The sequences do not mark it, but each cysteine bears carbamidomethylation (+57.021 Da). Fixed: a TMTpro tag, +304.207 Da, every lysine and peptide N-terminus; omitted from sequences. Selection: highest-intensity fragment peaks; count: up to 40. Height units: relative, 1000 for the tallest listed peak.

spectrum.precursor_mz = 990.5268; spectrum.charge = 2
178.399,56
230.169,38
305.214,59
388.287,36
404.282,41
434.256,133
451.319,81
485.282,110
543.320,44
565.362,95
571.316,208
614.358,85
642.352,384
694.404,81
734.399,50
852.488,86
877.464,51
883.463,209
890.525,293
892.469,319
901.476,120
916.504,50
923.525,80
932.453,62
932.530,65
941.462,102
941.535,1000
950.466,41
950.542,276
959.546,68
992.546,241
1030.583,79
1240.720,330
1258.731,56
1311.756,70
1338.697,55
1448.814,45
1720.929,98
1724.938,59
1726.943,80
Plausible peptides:
1) EHAPLAS(ph)PVENK: very strong, 99%
Modified residues: phosphorylation on S7
Calculated monoisotopic mass: 1979.0374 Da
Cleavages seen: 9 of 11
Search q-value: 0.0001
Fragment assignments:
305.214 → cleaved tag
434.256 → b1+
451.319 → y1+
543.320 → a2+
565.362 → y2+
571.316 → b2+
614.358 → a3+
642.352 → b3+
694.404 → y3+
852.488 → b5+
890.525 → y5+
923.525 → b6+
941.535 → precursor-H3PO4++
959.546 → y6-H3PO4+
992.546 → b7-H3PO4+
1030.583 → y7-H3PO4+
1240.720 → y9-H3PO4+
1311.756 → y10-H3PO4+
1338.697 → y9+
1448.814 → y11-H3PO4+

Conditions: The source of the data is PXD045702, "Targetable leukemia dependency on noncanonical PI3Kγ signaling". The sample under study is from Homo sapiens. The study examines the dependency of acute leukemia cells on noncanonical PI3Kγ signaling, including PAK1 as a substrate, and the effects of the PI3Kγ inhibitor eganelisib. These runs are two injections of one TMTpro-18plex multiplexed phosphopeptide-enriched sample, so the conditions are mixed within each run. Experimental condition: extract: phosphopeptide enrichment (Fe-NTA). The peptides result from digestion with trypsin. Recorded with HCD fragmentation (instrument: Orbitrap Fusion Lumos).